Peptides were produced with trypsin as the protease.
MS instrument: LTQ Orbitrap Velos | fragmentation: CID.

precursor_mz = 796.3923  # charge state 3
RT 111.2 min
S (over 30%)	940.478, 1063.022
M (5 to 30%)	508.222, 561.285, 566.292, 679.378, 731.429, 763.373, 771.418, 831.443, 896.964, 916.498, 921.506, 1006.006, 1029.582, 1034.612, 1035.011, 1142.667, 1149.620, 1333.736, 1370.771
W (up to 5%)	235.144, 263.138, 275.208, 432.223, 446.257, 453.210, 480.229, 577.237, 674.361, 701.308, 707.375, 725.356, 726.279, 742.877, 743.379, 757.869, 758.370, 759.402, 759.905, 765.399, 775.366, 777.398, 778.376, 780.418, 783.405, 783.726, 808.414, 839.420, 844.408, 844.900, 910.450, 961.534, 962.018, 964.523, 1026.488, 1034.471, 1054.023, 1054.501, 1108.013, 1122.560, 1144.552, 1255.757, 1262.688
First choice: VYGGMSMPTEMILQ[+0.9840]TIFPN[+0.9840]KK
Assignment confidence: low, 60%
Also possible: none
Measured neutral mass: 2386.155 Da
Fragment ions: 275.208 is y2, 831.443 is y14++, 896.964 is y15++, 940.478 is y16++, 1006.006 is y17++, 1063.022 is y19++, 1144.552 is y20++, 763.373 is y20+++, 263.138 is b2, 508.222 is b5, 1054.023 is y19-H2O++, 1054.501 is y19-NH3++, 577.237 is b6-H2O, 235.144 is a2, 480.229 is a5